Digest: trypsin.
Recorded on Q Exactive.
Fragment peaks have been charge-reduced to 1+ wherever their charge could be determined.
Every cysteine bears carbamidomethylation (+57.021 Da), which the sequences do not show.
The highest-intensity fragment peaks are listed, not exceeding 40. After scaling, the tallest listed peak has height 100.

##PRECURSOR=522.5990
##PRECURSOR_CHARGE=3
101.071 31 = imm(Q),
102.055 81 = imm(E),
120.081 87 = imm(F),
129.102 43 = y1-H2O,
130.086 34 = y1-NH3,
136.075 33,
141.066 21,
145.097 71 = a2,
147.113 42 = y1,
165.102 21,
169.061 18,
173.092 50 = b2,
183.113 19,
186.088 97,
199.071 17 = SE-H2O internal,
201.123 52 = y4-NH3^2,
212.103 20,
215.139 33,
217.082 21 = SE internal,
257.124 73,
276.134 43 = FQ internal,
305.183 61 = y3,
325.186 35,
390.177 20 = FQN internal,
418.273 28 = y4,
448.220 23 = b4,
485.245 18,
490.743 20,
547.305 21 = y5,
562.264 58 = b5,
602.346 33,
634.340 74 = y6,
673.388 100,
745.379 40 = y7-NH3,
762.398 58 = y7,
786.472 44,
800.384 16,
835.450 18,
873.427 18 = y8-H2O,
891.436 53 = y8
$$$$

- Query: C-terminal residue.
  Lysine, K.

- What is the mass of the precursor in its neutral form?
  1564.775 Da, where the mass equals 3 times (m/z − 1.00728).

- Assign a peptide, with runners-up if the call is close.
  TAFQNIEQSELGTK [near certain]